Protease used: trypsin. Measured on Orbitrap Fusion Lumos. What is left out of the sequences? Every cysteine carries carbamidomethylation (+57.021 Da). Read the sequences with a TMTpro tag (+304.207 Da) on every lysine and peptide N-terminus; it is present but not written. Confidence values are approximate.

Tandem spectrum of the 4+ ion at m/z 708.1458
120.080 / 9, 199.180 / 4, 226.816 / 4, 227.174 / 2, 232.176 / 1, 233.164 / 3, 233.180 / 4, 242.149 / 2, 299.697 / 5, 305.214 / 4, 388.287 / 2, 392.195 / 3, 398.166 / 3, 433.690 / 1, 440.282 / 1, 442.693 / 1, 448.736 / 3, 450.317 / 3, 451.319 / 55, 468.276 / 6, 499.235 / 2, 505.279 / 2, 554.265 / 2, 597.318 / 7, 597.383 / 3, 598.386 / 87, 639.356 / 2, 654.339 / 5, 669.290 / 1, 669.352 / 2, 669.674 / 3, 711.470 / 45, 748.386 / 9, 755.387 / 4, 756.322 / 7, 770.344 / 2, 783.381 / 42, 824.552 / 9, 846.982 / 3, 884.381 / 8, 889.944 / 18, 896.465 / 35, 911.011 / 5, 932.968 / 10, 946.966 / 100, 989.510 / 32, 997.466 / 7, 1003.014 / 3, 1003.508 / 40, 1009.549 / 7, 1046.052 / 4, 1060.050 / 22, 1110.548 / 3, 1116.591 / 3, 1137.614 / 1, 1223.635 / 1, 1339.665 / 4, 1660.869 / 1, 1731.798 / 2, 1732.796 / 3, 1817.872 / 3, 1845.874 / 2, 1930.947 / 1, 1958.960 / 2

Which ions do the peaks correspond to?
- 946.966: b14^2
- 598.386: y2
- 451.319: y1
- 711.470: y3
- 783.381: b4
- 1003.508: b15^2
- 896.465: b5
- 1060.050: b16^2
- 889.944: b13^2
- 120.080: immonium F
- 748.386: b10^2
- 824.552: y4
- 1009.549: b6
- 597.318: b2
- 468.276: b1
- 911.011: y13^2
- 299.697: y2^2
- 654.339: b3
- 199.180: int. II-28
- 755.387: a4
- 305.214: cleaved tag
- 1339.665: b9
- 846.982: y12^2
- 1116.591: b17^2
- 398.166: int. PGEN
- 227.174: int. II
- 242.149: int. IQ
- 1137.614: b7
- 440.282: a1

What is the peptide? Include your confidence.
1) YEGEIIQSDRPGENILLFK (99%)

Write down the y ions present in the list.
y1, y2, y3, y4, y12 and y13.

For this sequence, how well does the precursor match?
The m/z should be 708.1465 in theory, so the error is -1.0 ppm.

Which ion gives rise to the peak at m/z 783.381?
The ion at m/z 783.381 is b4, corresponding to the first 4 residues (YEGE), charge 1+.